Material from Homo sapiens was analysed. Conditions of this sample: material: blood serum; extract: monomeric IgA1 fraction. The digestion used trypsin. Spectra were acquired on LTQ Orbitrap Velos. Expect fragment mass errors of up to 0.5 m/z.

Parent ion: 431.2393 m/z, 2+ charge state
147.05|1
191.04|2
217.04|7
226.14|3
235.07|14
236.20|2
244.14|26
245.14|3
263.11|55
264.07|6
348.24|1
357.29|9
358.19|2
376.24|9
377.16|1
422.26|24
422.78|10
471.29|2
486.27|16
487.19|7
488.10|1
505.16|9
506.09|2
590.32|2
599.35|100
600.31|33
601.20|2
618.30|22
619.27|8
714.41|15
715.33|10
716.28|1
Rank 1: FDLEIPK
ID confidence: firm, 99%
Mods: none
Formula: C41H64N8O12
Monoisotopic mass: 860.4644 Da
Precursor mass error: -0.4 ppm
Matched intensity: 86%
Cleavages seen: 6 of 6
Source protein: Inter-alpha-trypsin inhibitor heavy chain H1 (ITIH1, P19827)
Marked peaks:
147.05|1 (y1)
191.04|2 (none)
217.04|7 (none)
226.14|3 (y2-H2O)
235.07|14 (a2)
236.20|2 (none)
244.14|26 (y2)
245.14|3 (none)
263.11|55 (b2)
264.07|6 (none)
348.24|1 (none)
357.29|9 (y3)
358.19|2 (none)
376.24|9 (b3)
377.16|1 (b3 M+1)
422.26|24 (parent-H2O++)
422.78|10 (none)
471.29|2 (none)
486.27|16 (y4)
487.19|7 (none)
488.10|1 (none)
505.16|9 (b4)
506.09|2 (b4 M+1)
590.32|2 (a5)
599.35|100 (y5)
600.31|33 (y5 M+1)
601.20|2 (none)
618.30|22 (b5)
619.27|8 (b5 M+1)
714.41|15 (y6)
715.33|10 (none)
716.28|1 (none)